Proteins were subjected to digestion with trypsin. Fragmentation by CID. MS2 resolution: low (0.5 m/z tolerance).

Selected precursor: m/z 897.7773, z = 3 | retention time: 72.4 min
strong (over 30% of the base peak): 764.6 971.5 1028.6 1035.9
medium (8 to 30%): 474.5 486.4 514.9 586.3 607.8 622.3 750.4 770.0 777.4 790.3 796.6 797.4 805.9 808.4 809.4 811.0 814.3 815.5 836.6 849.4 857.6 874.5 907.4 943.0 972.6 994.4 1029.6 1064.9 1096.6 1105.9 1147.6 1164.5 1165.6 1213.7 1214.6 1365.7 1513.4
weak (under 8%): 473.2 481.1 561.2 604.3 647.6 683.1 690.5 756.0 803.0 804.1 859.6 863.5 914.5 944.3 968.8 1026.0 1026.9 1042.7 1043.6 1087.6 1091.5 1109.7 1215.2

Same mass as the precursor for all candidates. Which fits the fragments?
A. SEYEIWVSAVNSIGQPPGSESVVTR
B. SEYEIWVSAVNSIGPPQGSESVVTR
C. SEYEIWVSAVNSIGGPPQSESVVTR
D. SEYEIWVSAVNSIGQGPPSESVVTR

D, sequence SEYEIWVSAVNSIGQGPPSESVVTR.

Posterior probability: 0.99
Peak assignments: y4 (474.5), y5 (561.2), y6 (690.5), y7 (777.4), y8 (874.5), y9 (971.5), y9^2 (486.4), y10 (1028.6), y10^2 (514.9), y12 (1213.7), y12^2 (607.8), y15^2 (764.6), y16^2 (814.3), y17^2 (849.4), y19^2 (943.0), y20^2 (1035.9), b5 (622.3), b6 (808.4), b7 (907.4), b8 (994.4), b10 (1164.5), b12 (1365.7), b21^2 (1109.7), b5-H2O (604.3), b6-H2O (790.3), y22-H2O^2 or b10-NH3 (1147.6), b6 M+1 (809.4), y9 M+1 (972.6), y12 M+1 (1214.6)